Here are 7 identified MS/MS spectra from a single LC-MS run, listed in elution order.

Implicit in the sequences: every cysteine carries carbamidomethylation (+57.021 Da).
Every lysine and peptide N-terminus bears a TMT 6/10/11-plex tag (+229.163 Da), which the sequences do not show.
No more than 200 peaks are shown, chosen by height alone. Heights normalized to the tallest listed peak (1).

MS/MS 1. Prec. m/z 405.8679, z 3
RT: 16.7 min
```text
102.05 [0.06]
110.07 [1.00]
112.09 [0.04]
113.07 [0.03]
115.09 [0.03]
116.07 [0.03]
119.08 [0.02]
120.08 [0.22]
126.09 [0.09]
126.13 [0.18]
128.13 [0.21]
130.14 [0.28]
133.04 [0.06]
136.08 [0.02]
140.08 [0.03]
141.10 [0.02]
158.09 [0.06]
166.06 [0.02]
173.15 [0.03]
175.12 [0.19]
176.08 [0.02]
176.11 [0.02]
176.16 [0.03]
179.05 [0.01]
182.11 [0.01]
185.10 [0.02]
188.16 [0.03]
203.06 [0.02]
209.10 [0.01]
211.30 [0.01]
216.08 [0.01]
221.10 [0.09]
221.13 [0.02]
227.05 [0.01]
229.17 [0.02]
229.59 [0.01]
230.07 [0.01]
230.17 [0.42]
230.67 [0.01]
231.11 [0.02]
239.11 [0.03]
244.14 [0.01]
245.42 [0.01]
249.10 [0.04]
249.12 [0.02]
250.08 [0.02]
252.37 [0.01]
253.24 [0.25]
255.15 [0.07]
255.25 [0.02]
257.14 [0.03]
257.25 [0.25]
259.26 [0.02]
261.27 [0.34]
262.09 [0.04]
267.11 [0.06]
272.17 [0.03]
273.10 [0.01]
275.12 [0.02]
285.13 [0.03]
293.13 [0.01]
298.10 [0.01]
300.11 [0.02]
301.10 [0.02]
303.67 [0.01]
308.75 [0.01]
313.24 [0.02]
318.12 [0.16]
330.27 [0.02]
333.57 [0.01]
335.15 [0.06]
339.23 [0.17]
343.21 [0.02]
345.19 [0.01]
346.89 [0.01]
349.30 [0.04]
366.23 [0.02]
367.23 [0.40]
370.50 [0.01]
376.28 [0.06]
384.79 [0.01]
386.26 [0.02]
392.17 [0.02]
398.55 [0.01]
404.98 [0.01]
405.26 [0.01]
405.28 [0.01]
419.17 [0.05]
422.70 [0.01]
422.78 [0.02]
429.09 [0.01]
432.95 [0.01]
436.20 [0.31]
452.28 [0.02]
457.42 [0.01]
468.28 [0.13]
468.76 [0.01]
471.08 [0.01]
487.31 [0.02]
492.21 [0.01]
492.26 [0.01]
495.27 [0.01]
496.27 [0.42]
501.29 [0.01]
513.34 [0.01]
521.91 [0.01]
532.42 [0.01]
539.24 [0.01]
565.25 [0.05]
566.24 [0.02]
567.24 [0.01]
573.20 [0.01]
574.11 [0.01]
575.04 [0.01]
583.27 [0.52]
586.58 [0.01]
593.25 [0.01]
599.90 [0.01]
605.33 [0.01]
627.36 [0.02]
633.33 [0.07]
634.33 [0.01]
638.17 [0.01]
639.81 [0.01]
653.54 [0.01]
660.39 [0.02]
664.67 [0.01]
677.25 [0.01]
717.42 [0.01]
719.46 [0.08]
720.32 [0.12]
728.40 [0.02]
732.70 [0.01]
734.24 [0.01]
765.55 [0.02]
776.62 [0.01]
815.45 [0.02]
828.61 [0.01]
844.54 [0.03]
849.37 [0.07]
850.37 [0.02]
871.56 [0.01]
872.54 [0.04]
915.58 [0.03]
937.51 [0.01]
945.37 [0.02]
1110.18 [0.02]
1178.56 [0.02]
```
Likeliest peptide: HEHFTCR
Conf.: 99%
Next best: n/a
Mods: only the fixed ones
Molecular formula: C49[13C]4H79N16[15N]O14S
Theoretical neutral mass: 1214.5818 Da
Matched intensity: 66%
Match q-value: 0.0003
Assignments: 175.12 -> y1 | 335.15 -> y2 | 436.20 -> y3 | 583.27 -> y4 | 720.32 -> y5 | 849.37 -> y6 | 367.23 -> b1 | 496.27 -> b2 | 633.33 -> b3 | 158.09 -> y1-NH3 | 318.12 -> y2-NH3 | 419.17 -> y3-NH3 | 565.25 -> y4-H2O | 566.24 -> y4-NH3 | 339.23 -> a1 | 468.28 -> a2 | 605.33 -> a3 | 221.13 -> FT-CO internal | 231.11 -> FT-H2O internal | 239.11 -> EH-CO internal | 249.10 -> EH-H2O internal | 249.12 -> FT internal | 257.14 -> HF-CO internal | 262.09 -> TC internal | 267.11 -> EH internal | 285.13 -> HF internal | 102.05 -> immonium E | 110.07 -> immonium H | 112.09 -> immonium R-NH3 | 120.08 -> immonium F | 133.04 -> immonium C(cam) | 230.17 -> whole tag | 126.13 -> tag reporter | 128.13 -> tag reporter | 130.14 -> tag reporter | 567.24 -> y4-NH3 M+1 | 634.33 -> b3 M+1 | 850.37 -> y6 M+1

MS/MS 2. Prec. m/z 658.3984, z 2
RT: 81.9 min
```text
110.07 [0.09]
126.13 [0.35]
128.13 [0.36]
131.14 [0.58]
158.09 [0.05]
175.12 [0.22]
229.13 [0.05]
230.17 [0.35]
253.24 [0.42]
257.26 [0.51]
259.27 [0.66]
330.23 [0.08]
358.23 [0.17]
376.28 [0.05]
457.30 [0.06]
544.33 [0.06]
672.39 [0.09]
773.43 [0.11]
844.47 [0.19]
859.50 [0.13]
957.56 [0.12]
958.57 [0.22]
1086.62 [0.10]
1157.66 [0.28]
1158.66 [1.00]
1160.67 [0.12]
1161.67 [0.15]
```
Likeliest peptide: QVSQTAILAR
Conf.: 99%
Next best: n/a
Mods: only the fixed ones
Molecular formula: C54[13C]4H103N16[15N]O17
Theoretical neutral mass: 1314.7822 Da
Matched intensity: 48%
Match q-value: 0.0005
Assignments: 175.12 -> y1 | 859.50 -> y8 | 958.57 -> y9 | 358.23 -> b1 | 457.30 -> b2 | 544.33 -> b3 | 672.39 -> b4 | 773.43 -> b5 | 844.47 -> b6 | 957.56 -> b7 | 158.09 -> y1-NH3 | 229.13 -> y2-NH3 | 330.23 -> a1 | 230.17 -> whole tag | 126.13 -> tag reporter | 128.13 -> tag reporter | 131.14 -> tag reporter

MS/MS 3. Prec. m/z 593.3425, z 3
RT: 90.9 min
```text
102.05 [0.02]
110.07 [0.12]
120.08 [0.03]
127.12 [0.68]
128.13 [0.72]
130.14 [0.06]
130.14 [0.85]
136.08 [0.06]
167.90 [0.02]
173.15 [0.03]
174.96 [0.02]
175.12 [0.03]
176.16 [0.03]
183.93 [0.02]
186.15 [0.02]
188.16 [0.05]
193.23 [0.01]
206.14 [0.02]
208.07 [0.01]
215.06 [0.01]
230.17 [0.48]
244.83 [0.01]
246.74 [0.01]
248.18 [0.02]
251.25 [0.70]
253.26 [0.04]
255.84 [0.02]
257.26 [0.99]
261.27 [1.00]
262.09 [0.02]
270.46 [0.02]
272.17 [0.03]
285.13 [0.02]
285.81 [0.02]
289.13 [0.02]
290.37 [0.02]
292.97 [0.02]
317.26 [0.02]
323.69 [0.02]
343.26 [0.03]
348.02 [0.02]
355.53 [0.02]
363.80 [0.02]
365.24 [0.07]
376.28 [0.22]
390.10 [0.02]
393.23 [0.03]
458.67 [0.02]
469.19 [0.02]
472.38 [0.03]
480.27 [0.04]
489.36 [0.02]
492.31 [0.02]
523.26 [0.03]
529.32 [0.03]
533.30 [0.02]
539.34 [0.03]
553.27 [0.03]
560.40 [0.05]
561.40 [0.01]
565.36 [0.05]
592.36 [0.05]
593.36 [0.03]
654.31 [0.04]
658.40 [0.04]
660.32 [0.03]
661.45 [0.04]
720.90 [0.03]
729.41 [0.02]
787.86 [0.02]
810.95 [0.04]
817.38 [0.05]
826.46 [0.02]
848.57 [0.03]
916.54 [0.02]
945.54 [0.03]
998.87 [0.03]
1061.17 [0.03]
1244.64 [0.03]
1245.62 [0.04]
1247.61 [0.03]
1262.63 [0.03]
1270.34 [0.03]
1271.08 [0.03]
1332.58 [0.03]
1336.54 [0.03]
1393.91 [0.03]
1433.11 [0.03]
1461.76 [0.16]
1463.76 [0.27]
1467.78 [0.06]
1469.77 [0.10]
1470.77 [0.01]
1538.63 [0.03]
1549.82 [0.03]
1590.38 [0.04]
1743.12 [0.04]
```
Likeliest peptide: YCTYIKDK
Conf.: 90%
Next best: n/a
Mods: only the fixed ones
Molecular formula: C73[13C]12H135N14[15N]3O21S
Theoretical neutral mass: 1777.0053 Da
Matched intensity: 38%
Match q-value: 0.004
Assignments: 376.28 -> y1 | 848.57 -> y3 | 393.23 -> b1 | 553.27 -> b2 | 654.31 -> b3 | 817.38 -> b4 | 365.24 -> a1 | 136.08 -> immonium Y | 230.17 -> whole tag | 127.12 -> tag reporter | 128.13 -> tag reporter | 130.14 -> tag reporter | 130.14 -> tag reporter

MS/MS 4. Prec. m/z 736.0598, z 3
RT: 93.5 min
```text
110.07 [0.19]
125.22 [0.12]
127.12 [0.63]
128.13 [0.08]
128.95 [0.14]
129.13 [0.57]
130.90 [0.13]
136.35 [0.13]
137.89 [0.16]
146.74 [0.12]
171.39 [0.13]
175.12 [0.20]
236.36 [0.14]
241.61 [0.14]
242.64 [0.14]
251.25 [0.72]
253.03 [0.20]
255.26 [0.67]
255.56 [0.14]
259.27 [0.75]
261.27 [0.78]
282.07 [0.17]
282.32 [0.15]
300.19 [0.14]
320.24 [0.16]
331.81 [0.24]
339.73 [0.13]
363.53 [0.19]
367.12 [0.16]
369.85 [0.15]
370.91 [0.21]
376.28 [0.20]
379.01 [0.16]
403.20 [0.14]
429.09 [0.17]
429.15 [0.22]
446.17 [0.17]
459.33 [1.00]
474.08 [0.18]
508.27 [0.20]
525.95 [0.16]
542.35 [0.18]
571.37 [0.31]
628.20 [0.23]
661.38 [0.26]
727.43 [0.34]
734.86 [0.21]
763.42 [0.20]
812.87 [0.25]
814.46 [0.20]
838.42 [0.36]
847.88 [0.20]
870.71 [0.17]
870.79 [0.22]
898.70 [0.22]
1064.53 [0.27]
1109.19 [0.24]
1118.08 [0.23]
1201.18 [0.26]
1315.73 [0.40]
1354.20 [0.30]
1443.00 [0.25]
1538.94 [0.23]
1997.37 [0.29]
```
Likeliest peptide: VVNGQSTNINMGTGNNK
Conf.: 90%
Next best: n/a
Mods: only the fixed ones
Molecular formula: C85[13C]8H158N26[15N]2O31S
Theoretical neutral mass: 2205.1578 Da
Matched intensity: 17%
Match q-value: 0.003
Assignments: 376.28 -> y1 | 661.38 -> y4 | 1064.53 -> y8 | 542.35 -> b3 | 727.43 -> b5 | 814.46 -> b6 | 127.12 -> tag reporter | 128.13 -> tag reporter | 129.13 -> tag reporter

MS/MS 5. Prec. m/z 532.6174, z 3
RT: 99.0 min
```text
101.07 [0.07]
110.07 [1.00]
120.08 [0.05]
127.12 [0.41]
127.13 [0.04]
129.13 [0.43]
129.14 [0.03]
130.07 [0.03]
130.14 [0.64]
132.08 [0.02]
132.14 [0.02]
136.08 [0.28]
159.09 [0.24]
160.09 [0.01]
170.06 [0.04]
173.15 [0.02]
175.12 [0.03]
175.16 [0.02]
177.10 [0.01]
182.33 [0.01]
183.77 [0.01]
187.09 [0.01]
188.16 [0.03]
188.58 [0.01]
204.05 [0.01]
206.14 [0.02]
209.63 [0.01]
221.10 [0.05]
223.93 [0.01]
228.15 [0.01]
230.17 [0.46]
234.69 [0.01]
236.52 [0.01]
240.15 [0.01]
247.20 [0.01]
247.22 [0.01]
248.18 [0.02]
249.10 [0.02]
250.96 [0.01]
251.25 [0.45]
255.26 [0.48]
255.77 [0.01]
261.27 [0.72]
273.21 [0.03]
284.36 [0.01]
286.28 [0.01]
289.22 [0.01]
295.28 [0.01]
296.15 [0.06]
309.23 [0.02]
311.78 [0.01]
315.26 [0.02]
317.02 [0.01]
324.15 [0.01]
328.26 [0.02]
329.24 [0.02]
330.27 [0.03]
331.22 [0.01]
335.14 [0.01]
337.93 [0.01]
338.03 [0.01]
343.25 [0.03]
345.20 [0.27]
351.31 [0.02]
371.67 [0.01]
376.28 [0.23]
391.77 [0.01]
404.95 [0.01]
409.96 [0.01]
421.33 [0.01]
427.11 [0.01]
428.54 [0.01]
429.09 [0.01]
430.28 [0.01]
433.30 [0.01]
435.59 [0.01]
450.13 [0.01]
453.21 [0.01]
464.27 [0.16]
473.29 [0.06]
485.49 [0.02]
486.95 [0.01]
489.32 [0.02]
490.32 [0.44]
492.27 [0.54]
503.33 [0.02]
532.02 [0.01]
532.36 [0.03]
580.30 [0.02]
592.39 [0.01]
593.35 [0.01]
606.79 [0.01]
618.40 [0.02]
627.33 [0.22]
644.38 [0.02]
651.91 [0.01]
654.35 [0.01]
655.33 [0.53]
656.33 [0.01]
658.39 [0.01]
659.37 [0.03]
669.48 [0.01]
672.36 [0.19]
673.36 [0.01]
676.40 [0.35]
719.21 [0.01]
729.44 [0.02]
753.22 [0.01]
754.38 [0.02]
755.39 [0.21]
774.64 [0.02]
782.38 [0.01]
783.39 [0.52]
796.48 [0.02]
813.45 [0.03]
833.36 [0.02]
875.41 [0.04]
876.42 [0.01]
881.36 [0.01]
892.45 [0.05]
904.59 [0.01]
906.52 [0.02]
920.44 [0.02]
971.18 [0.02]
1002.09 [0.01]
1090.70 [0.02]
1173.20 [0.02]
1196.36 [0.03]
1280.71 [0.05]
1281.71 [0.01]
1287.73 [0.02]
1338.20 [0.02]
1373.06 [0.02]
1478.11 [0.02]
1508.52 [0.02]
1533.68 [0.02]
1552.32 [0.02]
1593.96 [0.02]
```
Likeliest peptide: DFYQHWNK
Conf.: 99%
Next best: n/a
Mods: only the fixed ones
Molecular formula: C70[13C]8H108N16[15N]2O18
Theoretical neutral mass: 1594.8298 Da
Matched intensity: 68%
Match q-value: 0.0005
Assignments: 376.28 -> y1 | 490.32 -> y2 | 676.40 -> y3 | 813.45 -> y4 | 345.20 -> b1 | 492.27 -> b2 | 655.33 -> b3 | 783.39 -> b4 | 920.44 -> b5 | 473.29 -> y2-NH3 | 658.39 -> y3-H2O | 659.37 -> y3-NH3 | 464.27 -> a2 | 627.33 -> a3 | 755.39 -> a4 | 892.45 -> a5 | 296.15 -> HW-CO internal | 324.15 -> HW internal | 101.07 -> immonium Q | 110.07 -> immonium H | 120.08 -> immonium F | 136.08 -> immonium Y | 159.09 -> immonium W | 230.17 -> whole tag | 127.12 -> tag reporter | 127.13 -> tag reporter | 129.13 -> tag reporter | 129.14 -> tag reporter | 130.14 -> tag reporter | 160.09 -> immonium W M+1 | 656.33 -> b3 M+1

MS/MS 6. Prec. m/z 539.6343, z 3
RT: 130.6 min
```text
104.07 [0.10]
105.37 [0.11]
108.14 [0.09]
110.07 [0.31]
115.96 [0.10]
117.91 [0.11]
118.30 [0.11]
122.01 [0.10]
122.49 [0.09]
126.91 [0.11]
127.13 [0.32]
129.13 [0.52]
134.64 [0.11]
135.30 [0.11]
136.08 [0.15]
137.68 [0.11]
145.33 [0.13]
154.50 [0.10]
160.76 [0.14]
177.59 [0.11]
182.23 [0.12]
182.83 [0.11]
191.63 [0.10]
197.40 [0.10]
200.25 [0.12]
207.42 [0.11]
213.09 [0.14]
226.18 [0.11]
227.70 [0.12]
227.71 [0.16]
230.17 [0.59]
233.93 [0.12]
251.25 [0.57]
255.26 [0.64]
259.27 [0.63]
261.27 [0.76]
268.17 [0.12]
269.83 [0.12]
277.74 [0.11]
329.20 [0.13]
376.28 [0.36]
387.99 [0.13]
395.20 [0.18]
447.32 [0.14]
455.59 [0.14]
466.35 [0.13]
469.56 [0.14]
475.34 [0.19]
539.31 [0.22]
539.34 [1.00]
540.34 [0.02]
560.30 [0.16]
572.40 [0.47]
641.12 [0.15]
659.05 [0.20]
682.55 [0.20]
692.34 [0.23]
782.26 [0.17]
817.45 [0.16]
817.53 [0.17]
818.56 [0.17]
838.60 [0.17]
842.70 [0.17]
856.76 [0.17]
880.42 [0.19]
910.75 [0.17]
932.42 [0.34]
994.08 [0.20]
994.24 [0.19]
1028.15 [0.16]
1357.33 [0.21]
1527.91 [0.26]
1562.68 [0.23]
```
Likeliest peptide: WGSCPDIPVK
Conf.: 90%
Next best: n/a
Mods: only the fixed ones
Molecular formula: C68[13C]8H119N15[15N]2O19S
Theoretical neutral mass: 1615.8798 Da
Matched intensity: 19%
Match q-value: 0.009
Assignments: 376.28 -> y1 | 475.34 -> y2 | 572.40 -> y3 | 560.30 -> b3 | 932.42 -> b6 | 230.17 -> whole tag | 127.13 -> tag reporter | 129.13 -> tag reporter

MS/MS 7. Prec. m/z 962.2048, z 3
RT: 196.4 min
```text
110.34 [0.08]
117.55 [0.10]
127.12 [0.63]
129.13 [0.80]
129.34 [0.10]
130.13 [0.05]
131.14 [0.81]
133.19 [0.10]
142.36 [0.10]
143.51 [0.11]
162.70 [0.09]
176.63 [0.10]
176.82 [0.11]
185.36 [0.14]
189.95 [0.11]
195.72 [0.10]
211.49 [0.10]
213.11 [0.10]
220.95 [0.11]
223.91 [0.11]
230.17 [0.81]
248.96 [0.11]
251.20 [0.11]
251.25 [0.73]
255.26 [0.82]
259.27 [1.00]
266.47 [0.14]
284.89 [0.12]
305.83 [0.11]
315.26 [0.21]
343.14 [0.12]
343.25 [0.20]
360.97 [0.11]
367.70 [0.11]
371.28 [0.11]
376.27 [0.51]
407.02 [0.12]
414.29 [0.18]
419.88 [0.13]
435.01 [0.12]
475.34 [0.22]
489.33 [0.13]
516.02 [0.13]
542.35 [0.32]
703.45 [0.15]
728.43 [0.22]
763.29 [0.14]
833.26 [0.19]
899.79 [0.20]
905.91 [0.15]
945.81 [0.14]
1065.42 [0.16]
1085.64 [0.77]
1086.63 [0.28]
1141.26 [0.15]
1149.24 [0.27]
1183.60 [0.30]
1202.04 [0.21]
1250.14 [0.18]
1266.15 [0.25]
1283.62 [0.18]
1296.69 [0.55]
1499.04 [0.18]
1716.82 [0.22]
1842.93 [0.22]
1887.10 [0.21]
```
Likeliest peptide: IAQWNSDRLPIFEPGLDDIVK
Conf.: 90%
Next best: n/a
Mods: only the fixed ones
Molecular formula: C127[13C]8H212N30[15N]2O37
Theoretical neutral mass: 2883.5900 Da
Matched intensity: 42%
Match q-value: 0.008
Assignments: 376.27 -> y1 | 475.34 -> y2 | 703.45 -> y4 | 1085.64 -> y8 | 343.25 -> b1 | 414.29 -> b2 | 542.35 -> b3 | 728.43 -> b4 | 1183.60 -> b8-NH3 | 1296.69 -> b9-NH3 | 315.26 -> a1 | 230.17 -> whole tag | 127.12 -> tag reporter | 129.13 -> tag reporter | 130.13 -> tag reporter | 131.14 -> tag reporter

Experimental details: Taxon: Mytilus galloprovincialis. Sample conditions: run type: fraction series; material: gills; mixed conditions: control, solvent control (acetone) and TDCPP 10 µg/L at 7 and 28 days; extract: high pH reversed-phase peptide fraction; fraction: fraction 6. The proteins were cleaved with trypsin. MS/MS acquired on LTQ Orbitrap Elite.